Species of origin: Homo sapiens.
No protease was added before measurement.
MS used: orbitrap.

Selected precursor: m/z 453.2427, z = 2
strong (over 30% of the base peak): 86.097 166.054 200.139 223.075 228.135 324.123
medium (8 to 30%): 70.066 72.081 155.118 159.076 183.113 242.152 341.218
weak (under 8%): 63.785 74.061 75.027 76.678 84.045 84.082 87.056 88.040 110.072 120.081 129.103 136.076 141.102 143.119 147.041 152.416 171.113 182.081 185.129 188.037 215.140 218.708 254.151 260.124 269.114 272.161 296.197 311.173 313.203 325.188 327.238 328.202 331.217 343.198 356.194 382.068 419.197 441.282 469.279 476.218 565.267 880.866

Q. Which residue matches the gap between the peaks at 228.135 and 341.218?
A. The peaks are 113.083 apart, matching leucine or isoleucine (L/I) with residue mass 113.084.

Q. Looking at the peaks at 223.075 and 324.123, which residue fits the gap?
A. It works out to 101.048, which fits threonine (T) (residue mass 101.048).

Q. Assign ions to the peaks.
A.
166.054,y1
223.075,y2
324.123,y3
565.267,y6
228.135,b2
341.218,b3
469.279,b5
159.076,y2-CH4SO
260.124,y3-CH4SO
419.197,y4-H2O
476.218,y5-H2O
87.056,a1
200.139,a2
441.282,a5
143.119,internal GI-CO
171.113,internal GI
185.129,internal IA
215.140,internal IT
242.152,internal IAG
254.151,internal GIT-H2O
272.161,internal GIT
343.198,internal AGIT
74.061,imm T
86.097,imm L/I

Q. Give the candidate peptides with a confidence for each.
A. NIIAGITGM[+15.9949], 0.95